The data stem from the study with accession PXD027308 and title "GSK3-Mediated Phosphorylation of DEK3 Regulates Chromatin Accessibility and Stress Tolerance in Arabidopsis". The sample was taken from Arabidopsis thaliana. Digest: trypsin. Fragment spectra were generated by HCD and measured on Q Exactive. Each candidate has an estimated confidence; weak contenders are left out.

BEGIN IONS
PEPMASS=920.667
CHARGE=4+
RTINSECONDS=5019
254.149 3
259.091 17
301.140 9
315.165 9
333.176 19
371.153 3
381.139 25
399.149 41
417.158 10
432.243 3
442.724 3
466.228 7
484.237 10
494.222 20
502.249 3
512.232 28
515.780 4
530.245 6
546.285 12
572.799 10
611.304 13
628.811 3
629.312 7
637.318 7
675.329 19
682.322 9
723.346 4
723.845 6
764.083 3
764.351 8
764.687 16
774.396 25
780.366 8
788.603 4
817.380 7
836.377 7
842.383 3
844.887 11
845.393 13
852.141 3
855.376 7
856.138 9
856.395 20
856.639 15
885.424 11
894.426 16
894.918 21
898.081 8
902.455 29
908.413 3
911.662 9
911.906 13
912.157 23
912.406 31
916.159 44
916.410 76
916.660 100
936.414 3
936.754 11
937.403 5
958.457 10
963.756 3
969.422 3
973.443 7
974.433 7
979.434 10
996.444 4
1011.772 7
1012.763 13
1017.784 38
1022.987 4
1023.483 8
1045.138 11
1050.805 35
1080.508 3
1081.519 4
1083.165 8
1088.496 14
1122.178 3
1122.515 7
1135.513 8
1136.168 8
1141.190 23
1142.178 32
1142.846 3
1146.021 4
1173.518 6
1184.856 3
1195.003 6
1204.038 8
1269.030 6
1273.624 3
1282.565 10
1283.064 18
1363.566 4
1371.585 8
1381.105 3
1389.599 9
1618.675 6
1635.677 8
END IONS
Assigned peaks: 333.176 [y3 +EGK] | 432.243 [y4 +V] | 546.285 [y5 +N] | 675.329 [y6 +E] | 774.396 [y7 +V] | 902.455 [y8 +Q] | 515.780 [y9++ +K] | 572.799 [y10++ +N] | 1273.624 [y11 +E] | 637.318 [y11++] | 723.346 [y13++ +GD] | 780.366 [y14++ +N] | 844.887 [y15++ +E] | 894.426 [y16++ +V] | 958.457 [y17++ +K] | 1022.987 [y18++ +E] | 682.322 [y18+++] | 1080.508 [y19++ +D] | 1146.021 [y20++ +M] | 764.351 [y20+++] | 836.377 [y22+++ +TD] | 1282.565 [y23++ +G] | 855.376 [y23+++] | 898.081 [y24+++ +K] | 936.414 [y25+++ +D] | 979.434 [y26+++ +E] | 1017.784 [y27+++ +D] | 1050.805 [y28+++ +V] | 1088.496 [y29+++ +L] | 1122.178 [y30+++ +T] | 1141.190 [y31+++ +G] | 856.138 [y31++++] | 259.091 [b2 +EE] | 417.158 [b4 +GT] | 530.245 [b5 +L] | 629.312 [b6 +V] | 1173.518 [b11] | 1389.599 [b13 +TD] | 1635.677 [b15 +MD] | 996.444 [b18++ +EKV] | 969.422 [b26+++] | 315.165 [y3-H2O] | 885.424 [y8-NH3] | 442.724 [y8-H2O++] | 628.811 [y11-NH3++] | 399.149 [b4-H2O] | 512.232 [b5-H2O] | 611.304 [b6-H2O] | 1371.585 [b13-H2O] | 1195.003 [b22-H2O++] | 502.249 [a5] | 916.159 [p-H2O++++] | 916.410 [p-NH3++++] | 723.845 [y13++ M+1] | 764.687 [y20+++ M+1] | 845.393 [y15++ M+1] | 856.395 [y31++++ M+1] | 856.639 [y31++++ M+2] | 916.660 [p-NH3++++ M+1] | 936.754 [y25+++ M+1] | 1023.483 [y18++ M+1] | 1122.515 [y30+++ M+1] | 1283.064 [y23++ M+1]
Putative peptide: EEGTLVDEDKGTDMDEKVENGDENKQVENVEGK [99%]
PTMs: none | Calculated mass: 3678.6327 Da | Intensity explained: 72% | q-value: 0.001 | Neutral mass: 3678.639 Da